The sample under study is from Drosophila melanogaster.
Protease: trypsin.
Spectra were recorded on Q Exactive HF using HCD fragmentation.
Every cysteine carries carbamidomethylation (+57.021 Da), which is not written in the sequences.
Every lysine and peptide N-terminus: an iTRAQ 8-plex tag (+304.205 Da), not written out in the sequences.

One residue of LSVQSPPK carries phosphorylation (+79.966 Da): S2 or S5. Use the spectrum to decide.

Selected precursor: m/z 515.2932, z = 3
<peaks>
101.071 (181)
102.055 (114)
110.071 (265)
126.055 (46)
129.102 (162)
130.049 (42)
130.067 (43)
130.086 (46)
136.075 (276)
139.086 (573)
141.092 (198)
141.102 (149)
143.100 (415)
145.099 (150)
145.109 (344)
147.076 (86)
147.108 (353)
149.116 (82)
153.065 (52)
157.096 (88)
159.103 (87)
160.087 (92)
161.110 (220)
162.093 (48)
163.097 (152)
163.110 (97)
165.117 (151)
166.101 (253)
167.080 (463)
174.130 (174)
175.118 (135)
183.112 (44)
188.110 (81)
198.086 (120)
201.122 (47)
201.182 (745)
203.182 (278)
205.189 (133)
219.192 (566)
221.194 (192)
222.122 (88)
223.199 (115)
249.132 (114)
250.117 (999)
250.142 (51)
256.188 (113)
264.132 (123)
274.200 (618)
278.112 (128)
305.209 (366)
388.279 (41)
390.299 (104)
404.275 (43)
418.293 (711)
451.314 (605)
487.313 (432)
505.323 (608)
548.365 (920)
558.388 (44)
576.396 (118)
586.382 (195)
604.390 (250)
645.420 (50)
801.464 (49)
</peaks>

The evidence from b(2)+ at 505.323 and b(3)+ at 604.390 fits S5 and not S2. LSVQS[Phospho]PPK, with S5 as the site.

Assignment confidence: 99%
What each peak is:
548.365 y(2)+
418.293 b(1)+
505.323 b(2)+
451.314 y(1)+
487.313 b(2)-H2O+
305.209 cleaved tag
604.390 b(3)+
586.382 b(3)-H2O+
101.071 imm(Q)
576.396 a(3)+
390.299 a(1)+
645.420 y(3)+
801.464 b(5)-H3PO4+